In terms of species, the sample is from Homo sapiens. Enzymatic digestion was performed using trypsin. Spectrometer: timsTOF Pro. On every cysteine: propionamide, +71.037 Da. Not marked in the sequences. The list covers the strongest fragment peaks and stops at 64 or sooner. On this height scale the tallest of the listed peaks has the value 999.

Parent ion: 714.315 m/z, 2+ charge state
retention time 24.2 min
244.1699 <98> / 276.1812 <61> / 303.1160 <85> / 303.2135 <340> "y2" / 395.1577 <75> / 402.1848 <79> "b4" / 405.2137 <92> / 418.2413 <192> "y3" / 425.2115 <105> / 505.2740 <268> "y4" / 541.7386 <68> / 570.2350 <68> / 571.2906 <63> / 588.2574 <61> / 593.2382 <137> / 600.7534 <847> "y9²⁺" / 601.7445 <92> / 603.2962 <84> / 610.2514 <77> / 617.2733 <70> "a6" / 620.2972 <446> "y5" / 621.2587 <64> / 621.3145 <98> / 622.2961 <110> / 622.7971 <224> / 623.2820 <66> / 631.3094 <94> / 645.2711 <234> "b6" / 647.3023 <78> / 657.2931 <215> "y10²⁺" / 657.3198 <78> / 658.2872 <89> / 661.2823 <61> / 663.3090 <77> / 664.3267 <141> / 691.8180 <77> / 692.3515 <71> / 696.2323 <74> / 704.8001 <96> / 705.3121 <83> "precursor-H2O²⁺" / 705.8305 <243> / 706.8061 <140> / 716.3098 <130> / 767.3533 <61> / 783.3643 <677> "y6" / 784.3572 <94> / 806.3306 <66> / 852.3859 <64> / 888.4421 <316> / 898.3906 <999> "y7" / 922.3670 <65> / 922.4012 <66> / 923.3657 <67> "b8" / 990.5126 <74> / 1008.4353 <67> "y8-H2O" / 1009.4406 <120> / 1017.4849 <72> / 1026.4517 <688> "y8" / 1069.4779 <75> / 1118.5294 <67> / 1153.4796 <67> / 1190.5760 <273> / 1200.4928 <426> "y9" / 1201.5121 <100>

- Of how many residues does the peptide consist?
  12 residues.

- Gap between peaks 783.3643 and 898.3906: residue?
  The distance between the peaks is 115.0263, which fits the residue mass of aspartate (D), 115.0269.

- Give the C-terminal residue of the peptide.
  R, arginine.

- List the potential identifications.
  GGICQDYDSDKR
Confidence in the match: very strong, 99%

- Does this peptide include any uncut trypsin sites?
  After K11; 1 in total.

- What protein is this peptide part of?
  Copine-6 (CPNE6, O95741), residues 345 to 356.

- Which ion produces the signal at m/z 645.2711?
  mz=645.2711; ion=b6; description=the first 6 residues (GGICQD), charge 1+